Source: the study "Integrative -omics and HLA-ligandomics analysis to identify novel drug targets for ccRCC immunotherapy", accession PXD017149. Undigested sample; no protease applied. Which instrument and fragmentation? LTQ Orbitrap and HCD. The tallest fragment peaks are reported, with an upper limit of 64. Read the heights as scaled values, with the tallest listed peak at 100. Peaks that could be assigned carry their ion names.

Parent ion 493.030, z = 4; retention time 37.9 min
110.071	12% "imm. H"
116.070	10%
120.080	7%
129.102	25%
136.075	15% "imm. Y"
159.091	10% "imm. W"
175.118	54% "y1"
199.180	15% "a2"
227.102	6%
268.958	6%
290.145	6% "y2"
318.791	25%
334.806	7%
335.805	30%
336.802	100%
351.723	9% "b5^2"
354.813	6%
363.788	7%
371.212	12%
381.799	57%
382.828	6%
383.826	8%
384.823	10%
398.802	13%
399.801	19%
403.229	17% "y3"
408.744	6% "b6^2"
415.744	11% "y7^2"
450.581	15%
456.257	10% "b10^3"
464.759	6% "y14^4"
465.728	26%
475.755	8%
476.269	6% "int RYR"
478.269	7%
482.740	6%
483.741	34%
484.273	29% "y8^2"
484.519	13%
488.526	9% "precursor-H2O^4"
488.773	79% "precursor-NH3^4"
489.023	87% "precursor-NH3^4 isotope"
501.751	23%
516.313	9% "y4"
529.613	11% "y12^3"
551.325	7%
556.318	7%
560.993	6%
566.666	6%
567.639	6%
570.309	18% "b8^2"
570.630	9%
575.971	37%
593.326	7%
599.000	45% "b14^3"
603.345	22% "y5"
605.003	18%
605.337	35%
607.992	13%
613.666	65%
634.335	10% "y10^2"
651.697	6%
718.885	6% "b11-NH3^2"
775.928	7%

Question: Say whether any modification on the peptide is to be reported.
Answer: No reportable modification.

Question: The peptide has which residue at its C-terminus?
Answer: Residue: arginine (R).

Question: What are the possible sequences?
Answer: LLRYRNWHARSLLDR 0.99